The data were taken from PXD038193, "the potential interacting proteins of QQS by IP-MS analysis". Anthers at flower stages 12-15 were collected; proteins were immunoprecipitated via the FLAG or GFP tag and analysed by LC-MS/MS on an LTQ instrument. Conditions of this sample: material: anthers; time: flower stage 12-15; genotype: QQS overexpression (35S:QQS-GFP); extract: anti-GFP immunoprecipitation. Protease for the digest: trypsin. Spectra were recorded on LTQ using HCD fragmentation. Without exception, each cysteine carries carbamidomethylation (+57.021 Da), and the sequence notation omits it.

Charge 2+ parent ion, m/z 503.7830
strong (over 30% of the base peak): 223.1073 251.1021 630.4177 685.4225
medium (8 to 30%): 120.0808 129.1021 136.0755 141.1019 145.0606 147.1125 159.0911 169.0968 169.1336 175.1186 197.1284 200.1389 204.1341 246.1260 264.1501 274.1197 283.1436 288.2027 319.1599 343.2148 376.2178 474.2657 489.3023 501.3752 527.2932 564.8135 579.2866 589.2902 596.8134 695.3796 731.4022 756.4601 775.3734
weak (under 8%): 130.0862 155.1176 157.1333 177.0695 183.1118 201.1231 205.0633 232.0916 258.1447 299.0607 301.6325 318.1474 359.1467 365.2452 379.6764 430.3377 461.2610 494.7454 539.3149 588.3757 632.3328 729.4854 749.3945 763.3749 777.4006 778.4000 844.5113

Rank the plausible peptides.
SYAPVISAAK
Reliability: 99%

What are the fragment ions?
| m/z | ion |
|---|---|
| 129.1021 | y1-H2O |
| 130.0862 | y1-NH3 |
| 136.0755 | imm. Y |
| 147.1125 | y1 |
| 200.1389 | y2-H2O |
| 201.1231 | y2-NH3 |
| 223.1073 | a2 |
| 251.1021 | b2 |
| 343.2148 | y7(2+) |
| 376.2178 | y4 |
| 489.3023 | y5 |
| 539.3149 | int PVISAA |
| 588.3757 | y6 |
| 685.4225 | y7 |
| 756.4601 | y8 |

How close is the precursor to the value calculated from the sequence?
Error +1.9 ppm vs. calculated m/z 503.7820.

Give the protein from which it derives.
Tubulin alpha-5 chain (TUBA5, B9DHQ0), residues 271 to 280 (other genes whose proteins hold it: 1).

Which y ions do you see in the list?
y1, y4, y5, y6, y7 and y8.